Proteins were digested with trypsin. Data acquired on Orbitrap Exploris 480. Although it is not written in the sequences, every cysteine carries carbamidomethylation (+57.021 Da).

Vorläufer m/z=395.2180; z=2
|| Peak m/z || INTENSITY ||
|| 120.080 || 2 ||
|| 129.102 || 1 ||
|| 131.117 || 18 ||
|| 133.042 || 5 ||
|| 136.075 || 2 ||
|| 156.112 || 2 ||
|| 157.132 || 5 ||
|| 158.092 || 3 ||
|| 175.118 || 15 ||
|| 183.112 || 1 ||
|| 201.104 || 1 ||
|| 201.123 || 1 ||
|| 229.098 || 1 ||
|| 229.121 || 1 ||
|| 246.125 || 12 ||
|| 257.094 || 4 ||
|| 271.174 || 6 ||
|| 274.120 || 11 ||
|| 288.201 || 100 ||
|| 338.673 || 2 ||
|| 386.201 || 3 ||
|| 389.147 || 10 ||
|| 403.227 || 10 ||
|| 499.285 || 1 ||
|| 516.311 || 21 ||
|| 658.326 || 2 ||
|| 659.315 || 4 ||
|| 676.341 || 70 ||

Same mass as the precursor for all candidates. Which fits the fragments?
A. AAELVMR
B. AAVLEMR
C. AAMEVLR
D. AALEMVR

Which one? C, AAMEVLR. The counts of b and y ions that match are 1 for A, 1 for B, 4 for C and 1 for D.

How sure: fairly confident, 90%
Ion assignments:
158.092: y1-NH3
175.118: y1
246.125: a3
271.174: y2-NH3
274.120: b3
288.201: y2
499.285: y4-NH3
516.311: y4